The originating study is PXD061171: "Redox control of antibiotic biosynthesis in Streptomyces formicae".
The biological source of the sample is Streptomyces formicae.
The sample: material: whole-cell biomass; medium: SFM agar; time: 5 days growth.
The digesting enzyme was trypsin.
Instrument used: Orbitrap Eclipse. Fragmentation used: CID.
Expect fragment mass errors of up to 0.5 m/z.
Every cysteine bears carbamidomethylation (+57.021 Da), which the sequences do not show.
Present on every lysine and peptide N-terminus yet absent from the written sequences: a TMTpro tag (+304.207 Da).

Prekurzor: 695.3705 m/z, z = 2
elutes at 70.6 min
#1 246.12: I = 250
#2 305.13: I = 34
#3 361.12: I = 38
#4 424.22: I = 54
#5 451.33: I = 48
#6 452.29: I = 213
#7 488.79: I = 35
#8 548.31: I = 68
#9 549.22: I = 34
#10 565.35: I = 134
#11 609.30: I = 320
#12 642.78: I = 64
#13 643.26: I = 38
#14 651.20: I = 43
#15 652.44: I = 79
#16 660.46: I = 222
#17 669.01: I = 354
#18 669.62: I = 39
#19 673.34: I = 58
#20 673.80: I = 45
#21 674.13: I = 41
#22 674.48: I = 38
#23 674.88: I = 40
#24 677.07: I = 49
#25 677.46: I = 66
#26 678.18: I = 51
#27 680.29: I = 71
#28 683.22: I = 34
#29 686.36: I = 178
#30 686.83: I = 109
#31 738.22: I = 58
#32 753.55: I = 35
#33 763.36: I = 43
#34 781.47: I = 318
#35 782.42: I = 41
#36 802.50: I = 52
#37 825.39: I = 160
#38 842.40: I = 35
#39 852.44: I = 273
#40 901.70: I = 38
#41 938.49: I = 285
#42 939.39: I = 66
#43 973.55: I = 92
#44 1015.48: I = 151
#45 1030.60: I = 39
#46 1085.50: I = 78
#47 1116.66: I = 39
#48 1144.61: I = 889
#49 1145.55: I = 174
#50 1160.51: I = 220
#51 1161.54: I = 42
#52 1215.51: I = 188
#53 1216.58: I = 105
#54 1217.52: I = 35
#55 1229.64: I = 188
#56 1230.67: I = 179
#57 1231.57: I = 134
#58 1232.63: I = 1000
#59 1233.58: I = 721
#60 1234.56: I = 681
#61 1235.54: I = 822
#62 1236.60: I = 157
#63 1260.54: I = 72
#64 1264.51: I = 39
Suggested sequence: FLSEAYEAR
Certainty: 0.99
Not ruled out: none
Mods: only the fixed ones
Formula: C57[13C]7H97N13[15N]2O19
Calculated monoisotopic mass: 1388.7261 Da
Source protein: Glutathione S-transferase domain protein (KY5_7804c, A0A291QMN9)
Precursor neutral mass: 1388.726 Da
Residues whose order the peaks leave open: none
Explained peaks:
ion	m/z
y2	246.12
y5	609.30
y5²⁺	305.13
y7	825.39
y8	938.49
b1	452.29
b2	565.35
b3	652.44
b4	781.47
b5	852.44
b6	1015.48
b7	1144.61
b8	1215.51
b2-NH3	548.31
b4-H2O	763.36
a1	424.22
a4	753.55
a7	1116.66
precursor-H2O²⁺	686.36
b4+i	782.42
y8+i	939.39
b7+i	1145.55
b8+i	1216.58